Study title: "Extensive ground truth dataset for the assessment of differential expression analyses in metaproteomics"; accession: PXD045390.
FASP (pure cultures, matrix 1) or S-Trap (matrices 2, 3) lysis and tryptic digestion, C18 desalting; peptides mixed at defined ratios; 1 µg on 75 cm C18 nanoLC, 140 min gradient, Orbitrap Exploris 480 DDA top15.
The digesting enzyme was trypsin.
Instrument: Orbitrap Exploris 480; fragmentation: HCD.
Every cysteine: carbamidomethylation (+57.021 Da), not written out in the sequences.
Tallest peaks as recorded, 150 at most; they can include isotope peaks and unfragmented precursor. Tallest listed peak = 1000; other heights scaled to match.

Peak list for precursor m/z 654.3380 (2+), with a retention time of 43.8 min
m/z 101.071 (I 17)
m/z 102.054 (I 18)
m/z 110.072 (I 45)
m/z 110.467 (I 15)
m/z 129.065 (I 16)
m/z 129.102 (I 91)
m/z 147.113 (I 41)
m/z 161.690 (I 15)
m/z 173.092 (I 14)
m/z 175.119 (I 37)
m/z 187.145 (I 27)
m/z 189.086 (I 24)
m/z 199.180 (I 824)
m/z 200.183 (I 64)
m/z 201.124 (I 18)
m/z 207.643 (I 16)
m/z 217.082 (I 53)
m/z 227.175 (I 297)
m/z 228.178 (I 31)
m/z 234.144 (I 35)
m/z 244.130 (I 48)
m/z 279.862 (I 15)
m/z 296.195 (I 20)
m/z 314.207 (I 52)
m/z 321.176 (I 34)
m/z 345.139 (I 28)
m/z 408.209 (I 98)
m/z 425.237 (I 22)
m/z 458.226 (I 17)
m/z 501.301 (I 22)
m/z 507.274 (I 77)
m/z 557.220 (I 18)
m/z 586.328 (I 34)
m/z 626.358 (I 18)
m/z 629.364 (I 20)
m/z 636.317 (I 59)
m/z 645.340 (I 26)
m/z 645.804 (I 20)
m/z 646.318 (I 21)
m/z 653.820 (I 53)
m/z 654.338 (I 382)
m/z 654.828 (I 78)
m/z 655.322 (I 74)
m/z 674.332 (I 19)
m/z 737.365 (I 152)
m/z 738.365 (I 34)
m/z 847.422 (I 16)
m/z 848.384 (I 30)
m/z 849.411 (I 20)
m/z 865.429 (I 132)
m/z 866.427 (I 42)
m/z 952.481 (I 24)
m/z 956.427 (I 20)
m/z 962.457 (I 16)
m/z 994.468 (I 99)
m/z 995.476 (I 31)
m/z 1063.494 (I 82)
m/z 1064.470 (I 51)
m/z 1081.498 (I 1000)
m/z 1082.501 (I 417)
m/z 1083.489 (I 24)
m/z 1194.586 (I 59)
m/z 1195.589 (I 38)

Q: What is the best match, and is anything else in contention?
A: IISEQTEVSSSK - almost certain, 99%

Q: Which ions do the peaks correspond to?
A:
| m/z | ion |
|---|---|
| 1081.498 | y10 |
| 199.180 | a2 |
| 1082.501 | y10 13C |
| 654.338 | p 2+ |
| 227.175 | b2 |
| 737.365 | y7 |
| 865.429 | y8 |
| 994.468 | y9 |
| 408.209 | y4 |
| 129.102 | y1-H2O |
| 1063.494 | y10-H2O |
| 507.274 | y5 |
| 200.183 | a2 13C |
| 1194.586 | y11 |
| 636.317 | y6 |
| 217.082 | internal-SE |
| 314.207 | b3 |
| 1064.470 | y10-NH3 |
| 866.427 | y8 13C |
| 147.113 | y1 |
| 1195.589 | y11 13C |
| 234.144 | y2 |
| 738.365 | y7 13C |
| 321.176 | y3 |
| 228.178 | b2 13C |
| 995.476 | y9 13C |
| 345.139 | internal-SEQ |
| 645.340 | p-H2O 2+ |
| 189.086 | internal-SE-CO |
| 425.237 | b4-H2O |
| 296.195 | b3-H2O |
| 102.054 | immonium E |
| 201.124 | internal-IS |
| 101.071 | immonium Q |
| 458.226 | internal-ISEQ |
| 847.422 | y8-H2O |

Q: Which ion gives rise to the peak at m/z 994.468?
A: The ion observed at m/z 994.468 is y9. It represents the last 9 residues (EQTEVSSSK), charge 1+.

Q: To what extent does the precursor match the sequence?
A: Compared with the calculated m/z (654.3381), the error amounts to -0.1 ppm.